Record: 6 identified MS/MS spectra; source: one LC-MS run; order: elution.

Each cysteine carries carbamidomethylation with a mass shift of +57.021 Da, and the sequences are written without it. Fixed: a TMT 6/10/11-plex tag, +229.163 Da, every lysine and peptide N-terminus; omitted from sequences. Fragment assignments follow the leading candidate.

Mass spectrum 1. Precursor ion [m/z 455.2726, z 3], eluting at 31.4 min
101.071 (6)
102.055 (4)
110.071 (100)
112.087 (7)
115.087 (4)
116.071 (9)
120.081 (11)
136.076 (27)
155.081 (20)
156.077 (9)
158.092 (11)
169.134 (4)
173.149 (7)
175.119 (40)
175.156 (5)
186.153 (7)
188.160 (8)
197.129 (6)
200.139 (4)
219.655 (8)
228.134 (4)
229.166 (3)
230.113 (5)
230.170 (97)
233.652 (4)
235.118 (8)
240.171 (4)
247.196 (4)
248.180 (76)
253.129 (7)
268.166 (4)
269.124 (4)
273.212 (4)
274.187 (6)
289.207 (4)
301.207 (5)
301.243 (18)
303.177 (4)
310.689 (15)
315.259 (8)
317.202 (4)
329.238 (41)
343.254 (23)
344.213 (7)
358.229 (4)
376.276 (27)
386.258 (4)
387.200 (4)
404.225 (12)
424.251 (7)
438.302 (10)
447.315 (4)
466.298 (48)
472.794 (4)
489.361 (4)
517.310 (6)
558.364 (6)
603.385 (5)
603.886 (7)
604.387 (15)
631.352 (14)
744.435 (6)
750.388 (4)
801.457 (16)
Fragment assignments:
101.07: imm Q
110.07: imm H
112.09: imm R-NH3
155.08: internal PG
158.09: y1-NH3
175.12: y1
200.14: internal LN-CO
228.13: internal LN
230.11: internal TQ
230.17: intact tag
233.65: b2++
235.12: internal HP
268.17: internal PGL
301.24: a1
303.18: y2
310.69: b4++
329.24: b1
358.23: b5-H2O++
387.20: y3-NH3
404.23: y3
424.25: b6++
438.30: a2
466.30: b2
517.31: y4
631.35: y5
744.44: y6
801.46: y7
ID: VHPGLNITQR
Confidence: 99%
Cleavages seen: 9 of 9 | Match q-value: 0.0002 | Organism: Oreochromis niloticus | Measured neutral mass: 1362.796 Da | Stretches of unproven order: none

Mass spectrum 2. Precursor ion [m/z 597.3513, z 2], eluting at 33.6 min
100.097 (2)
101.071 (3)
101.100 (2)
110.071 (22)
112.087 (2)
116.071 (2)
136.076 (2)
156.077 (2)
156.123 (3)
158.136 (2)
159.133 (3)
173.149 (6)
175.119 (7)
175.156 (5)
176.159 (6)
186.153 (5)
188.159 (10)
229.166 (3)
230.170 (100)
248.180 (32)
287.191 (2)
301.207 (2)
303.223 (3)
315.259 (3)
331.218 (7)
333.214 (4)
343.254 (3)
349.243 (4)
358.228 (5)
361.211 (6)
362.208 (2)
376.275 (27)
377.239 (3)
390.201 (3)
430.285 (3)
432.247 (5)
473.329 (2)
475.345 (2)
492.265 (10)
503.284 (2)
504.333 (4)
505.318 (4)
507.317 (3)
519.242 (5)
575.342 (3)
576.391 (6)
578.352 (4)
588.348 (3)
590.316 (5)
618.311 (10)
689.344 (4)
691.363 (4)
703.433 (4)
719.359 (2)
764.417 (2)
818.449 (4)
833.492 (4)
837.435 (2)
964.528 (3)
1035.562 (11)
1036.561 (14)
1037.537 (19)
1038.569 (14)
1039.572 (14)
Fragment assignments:
230.17: intact tag
333.21: a1
361.21: b1
376.28: y1
432.25: b2
475.35: y2
503.28: b3
576.39: y3
588.35: precursor-H2O++
590.32: a4
618.31: b4
691.36: a5
719.36: b5
833.49: y6
ID: MAADTVK
Confidence: 99%
Cleavages seen: 6 of 6 | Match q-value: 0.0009 | Organism: Oreochromis niloticus | Measured neutral mass: 1192.688 Da | Stretches of unproven order: none

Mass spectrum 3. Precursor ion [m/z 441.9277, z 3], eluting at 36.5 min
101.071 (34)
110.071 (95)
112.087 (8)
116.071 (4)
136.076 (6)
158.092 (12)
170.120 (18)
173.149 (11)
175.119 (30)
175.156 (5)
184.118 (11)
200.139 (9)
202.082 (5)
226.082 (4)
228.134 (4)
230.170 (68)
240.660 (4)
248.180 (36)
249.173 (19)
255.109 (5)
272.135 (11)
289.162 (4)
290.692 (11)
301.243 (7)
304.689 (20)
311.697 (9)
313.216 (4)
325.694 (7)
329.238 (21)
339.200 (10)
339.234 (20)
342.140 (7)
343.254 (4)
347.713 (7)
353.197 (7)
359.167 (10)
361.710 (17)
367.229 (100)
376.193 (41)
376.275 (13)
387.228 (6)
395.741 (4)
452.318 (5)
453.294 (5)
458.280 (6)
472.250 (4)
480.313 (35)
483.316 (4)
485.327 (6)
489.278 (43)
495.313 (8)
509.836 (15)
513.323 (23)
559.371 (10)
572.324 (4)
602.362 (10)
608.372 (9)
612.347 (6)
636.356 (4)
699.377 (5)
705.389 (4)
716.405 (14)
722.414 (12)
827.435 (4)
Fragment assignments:
101.07: imm Q
110.07: imm H
112.09: imm R-NH3
158.09: y1-NH3
175.12: y1
184.12: b1++
200.14: internal NL-CO
202.08: internal SN
228.13: internal NL
230.17: intact tag
240.66: b2++
272.14: y2-NH3
289.16: y2
304.69: b3++
339.23: a1
353.20: b4-NH3++
359.17: y3-NH3
361.71: b4++
367.23: b1
376.19: y3
452.32: a2
472.25: y4-NH3
480.31: b2
489.28: y4
602.36: y5
608.37: b3
699.38: y6-NH3
705.39: b4-NH3
716.41: y6
722.41: b4
827.44: y7-NH3
ID: HLQNLLSNR
Confidence: 99%
Cleavages seen: 8 of 8 | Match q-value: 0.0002 | Organism: Oreochromis niloticus | Measured neutral mass: 1322.761 Da | Stretches of unproven order: none

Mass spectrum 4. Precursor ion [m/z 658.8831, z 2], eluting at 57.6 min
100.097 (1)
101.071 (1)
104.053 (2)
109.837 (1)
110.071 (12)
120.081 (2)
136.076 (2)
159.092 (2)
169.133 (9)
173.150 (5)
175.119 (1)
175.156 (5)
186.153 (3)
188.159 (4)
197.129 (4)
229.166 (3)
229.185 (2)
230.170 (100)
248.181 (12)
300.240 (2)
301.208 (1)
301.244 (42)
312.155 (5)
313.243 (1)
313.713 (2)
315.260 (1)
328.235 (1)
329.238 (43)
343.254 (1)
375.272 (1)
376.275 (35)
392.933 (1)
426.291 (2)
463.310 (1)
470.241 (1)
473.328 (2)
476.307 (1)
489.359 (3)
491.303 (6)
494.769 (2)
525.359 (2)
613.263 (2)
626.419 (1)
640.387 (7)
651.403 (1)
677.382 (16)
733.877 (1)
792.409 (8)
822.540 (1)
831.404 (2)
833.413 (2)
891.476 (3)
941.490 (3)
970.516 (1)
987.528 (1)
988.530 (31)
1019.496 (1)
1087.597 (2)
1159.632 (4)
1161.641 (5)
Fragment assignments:
159.09: imm W
169.13: internal PV-CO
197.13: internal PV
230.17: intact tag
301.24: a1
312.16: internal PVD
329.24: b1
376.28: y1
426.29: b2
491.30: y2
494.77: y6++
525.36: b3
613.26: internal PVDWD
640.39: b4
677.38: y3
792.41: y4
891.48: y5
941.49: b6
970.52: y6-H2O
988.53: y6
ID: VPVDWDK
Confidence: 99%
Cleavages seen: 6 of 6 | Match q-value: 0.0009 | Organism: Oreochromis niloticus | Measured neutral mass: 1315.752 Da | Stretches of unproven order: none

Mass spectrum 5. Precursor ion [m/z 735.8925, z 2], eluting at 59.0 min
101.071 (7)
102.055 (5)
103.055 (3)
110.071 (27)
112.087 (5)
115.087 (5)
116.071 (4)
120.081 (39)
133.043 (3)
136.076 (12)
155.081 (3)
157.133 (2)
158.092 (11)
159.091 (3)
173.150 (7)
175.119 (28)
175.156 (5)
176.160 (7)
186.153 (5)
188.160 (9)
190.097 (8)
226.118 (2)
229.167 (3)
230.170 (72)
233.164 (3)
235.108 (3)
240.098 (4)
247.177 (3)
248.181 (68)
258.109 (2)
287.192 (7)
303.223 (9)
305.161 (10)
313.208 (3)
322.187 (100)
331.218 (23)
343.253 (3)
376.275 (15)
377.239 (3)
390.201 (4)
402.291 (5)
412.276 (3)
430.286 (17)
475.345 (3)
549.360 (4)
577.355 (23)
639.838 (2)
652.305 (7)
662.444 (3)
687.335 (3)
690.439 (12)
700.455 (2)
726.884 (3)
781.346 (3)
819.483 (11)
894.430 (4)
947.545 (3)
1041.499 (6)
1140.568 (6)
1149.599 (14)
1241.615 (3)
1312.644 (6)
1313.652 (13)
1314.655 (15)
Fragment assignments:
101.07: imm Q
102.06: imm E
112.09: imm R-NH3
120.08: imm F
158.09: y1-NH3
175.12: y1
230.17: intact tag
240.10: internal EQ-H2O
258.11: internal EQ
303.22: a1
305.16: y2-NH3
322.19: y2
331.22: b1
390.20: internal FIE
402.29: a2
412.28: b2-H2O
430.29: b2
549.36: a3
577.36: b3
652.31: y5
662.44: a4
690.44: b4
726.88: precursor-H2O++
781.35: y6
819.48: b5
894.43: y7
947.55: b6
1041.50: y8
1140.57: y9
1149.60: b8
ID: TVFIEQSDFR
Confidence: 99%
Cleavages seen: 8 of 9 | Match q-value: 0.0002 | Organism: Oreochromis niloticus | Measured neutral mass: 1469.770 Da | Stretches of unproven order: S7-D8

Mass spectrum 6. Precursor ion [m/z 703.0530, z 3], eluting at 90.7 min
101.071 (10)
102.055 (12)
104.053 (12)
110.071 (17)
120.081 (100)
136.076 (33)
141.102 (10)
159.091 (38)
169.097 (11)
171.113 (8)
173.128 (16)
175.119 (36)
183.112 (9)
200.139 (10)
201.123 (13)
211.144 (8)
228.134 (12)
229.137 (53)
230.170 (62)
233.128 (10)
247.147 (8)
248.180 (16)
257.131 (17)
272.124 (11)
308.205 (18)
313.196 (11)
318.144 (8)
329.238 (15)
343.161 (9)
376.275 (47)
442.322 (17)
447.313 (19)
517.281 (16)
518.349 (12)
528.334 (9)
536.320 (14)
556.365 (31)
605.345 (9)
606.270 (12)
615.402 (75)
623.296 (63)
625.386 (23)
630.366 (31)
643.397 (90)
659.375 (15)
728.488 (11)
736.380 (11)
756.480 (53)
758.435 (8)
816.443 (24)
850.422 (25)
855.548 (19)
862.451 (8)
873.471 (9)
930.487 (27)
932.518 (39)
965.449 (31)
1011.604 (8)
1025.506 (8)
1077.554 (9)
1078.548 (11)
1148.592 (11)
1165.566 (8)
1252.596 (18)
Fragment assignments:
104.05: imm M
136.08: imm Y
175.12: y1
230.17: intact tag
318.14: internal PYG
329.24: b1
343.16: internal LDN
442.32: b2
556.37: b3
606.27: y5-NH3
623.30: y5
625.39: b4-H2O
643.40: b4
728.49: a5
736.38: y6
756.48: b5
850.42: y7
855.55: b6
965.45: y8
1011.60: b8-H2O
1165.57: y10
1252.60: y11
ID: VLNSIVSSLDNLPYGMR
Confidence: 99%
Cleavages seen: 12 of 16 | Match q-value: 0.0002 | Organism: Oreochromis niloticus | Measured neutral mass: 2106.137 Da | Stretches of unproven order: S8-L9, P13-M16
Probable co-eluting peptide: AGIGMVDGFLSLVPAAK/3 at m/z 702.08, with y1 376.28, y2 447.31, y3 518.35, b4 528.33, y4 615.40, b5 659.38, b7 873.47, b8 930.49, b9 1077.55

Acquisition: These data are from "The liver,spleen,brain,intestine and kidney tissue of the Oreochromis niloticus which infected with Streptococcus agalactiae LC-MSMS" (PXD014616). The sample material stems from Oreochromis niloticus niloticus. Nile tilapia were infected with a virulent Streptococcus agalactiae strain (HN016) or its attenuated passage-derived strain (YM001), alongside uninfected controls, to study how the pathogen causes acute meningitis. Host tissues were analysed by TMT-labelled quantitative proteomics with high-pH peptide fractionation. Conditions of this sample: fraction: 10. Enzyme used for proteolysis: trypsin. The peptide ions were fragmented by HCD; the mass spectrometer was Q Exactive.